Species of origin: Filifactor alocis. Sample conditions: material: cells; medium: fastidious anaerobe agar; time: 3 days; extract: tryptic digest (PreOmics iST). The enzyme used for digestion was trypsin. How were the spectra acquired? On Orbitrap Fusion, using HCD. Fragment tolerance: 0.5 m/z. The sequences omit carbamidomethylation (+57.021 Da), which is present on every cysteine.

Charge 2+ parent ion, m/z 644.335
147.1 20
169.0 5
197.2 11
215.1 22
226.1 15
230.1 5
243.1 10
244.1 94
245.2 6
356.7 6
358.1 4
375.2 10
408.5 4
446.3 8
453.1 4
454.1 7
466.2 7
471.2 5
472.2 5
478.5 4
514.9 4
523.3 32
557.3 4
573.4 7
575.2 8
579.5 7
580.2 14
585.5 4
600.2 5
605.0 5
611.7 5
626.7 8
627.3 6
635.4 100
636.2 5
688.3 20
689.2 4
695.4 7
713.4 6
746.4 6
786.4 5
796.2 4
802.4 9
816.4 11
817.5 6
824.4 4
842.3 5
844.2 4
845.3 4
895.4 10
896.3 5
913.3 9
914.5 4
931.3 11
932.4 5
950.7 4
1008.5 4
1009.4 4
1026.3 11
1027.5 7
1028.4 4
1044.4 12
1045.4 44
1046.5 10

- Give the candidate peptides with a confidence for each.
  ELNDKLEAMPK, 99%

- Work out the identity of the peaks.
  147.1 → y1
244.1 → y2
375.2 → y3
446.3 → y4
575.2 → y5
688.3 → y6
816.4 → y7
931.3 → y8
466.2 → y8^2
1045.4 → y9
523.3 → y9^2
580.2 → y10^2
243.1 → b2
600.2 → b5
713.4 → b6
842.3 → b7
913.3 → b8
1044.4 → b9
226.1 → y2-H2O
358.1 → y3-NH3
557.3 → y5-H2O
454.1 → b4-H2O
695.4 → b6-H2O
824.4 → b7-H2O
895.4 → b8-H2O
1026.3 → b9-H2O
215.1 → a2
635.4 → prec-H2O^2
689.2 → y6 iso1
817.5 → y7 iso1
932.4 → y8 iso1
1046.5 → y9 iso1

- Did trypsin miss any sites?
  The enzyme failed to cut after K5, giving a count of 1.